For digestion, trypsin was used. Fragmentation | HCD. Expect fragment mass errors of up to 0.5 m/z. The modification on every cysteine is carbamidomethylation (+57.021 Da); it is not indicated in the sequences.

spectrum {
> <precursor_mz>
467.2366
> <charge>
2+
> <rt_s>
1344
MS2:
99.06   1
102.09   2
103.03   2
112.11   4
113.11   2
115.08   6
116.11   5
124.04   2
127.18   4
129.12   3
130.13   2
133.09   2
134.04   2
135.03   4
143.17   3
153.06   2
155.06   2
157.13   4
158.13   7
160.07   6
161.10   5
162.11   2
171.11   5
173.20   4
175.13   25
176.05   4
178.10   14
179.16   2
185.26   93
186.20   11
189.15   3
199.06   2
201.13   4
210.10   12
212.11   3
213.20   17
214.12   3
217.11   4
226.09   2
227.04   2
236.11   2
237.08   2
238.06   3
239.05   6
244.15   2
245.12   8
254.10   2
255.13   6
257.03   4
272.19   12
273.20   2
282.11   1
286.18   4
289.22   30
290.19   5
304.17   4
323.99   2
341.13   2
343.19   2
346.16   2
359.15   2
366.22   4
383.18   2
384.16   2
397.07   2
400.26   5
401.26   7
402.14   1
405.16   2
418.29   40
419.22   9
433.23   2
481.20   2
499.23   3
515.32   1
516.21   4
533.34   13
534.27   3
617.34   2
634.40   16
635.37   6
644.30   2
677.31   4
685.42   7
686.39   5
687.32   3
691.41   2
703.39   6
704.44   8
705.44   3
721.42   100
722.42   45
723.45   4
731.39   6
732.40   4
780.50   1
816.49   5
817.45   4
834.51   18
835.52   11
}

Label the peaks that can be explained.
158.13 is y1-NH3 | 175.13 is y1 | 185.26 is a2 | 213.20 is b2 | 272.19 is a3 or y2-NH3 | 289.22 is y2 | 400.26 is y3-H2O | 418.29 is y3 | 419.22 is y3 isotope | 533.34 is y4 | 534.27 is y4 isotope | 634.40 is y5 | 635.37 is y5 isotope | 703.39 is y6-H2O | 704.44 is y6-NH3 | 705.44 is y6-NH3 isotope | 721.42 is y6 | 722.42 is y6 isotope | 731.39 is a7 | 816.49 is y7-H2O | 834.51 is y7 | 835.52 is y7 isotope

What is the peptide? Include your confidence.
VLSTDENR
Certainty: almost certain

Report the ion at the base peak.
Identity of m/z 721.42: y6 - the last 6 residues (STDENR), charge 1+.

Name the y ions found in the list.
y1, y2, y3, y4, y5, y6 and y7.

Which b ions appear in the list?
b2.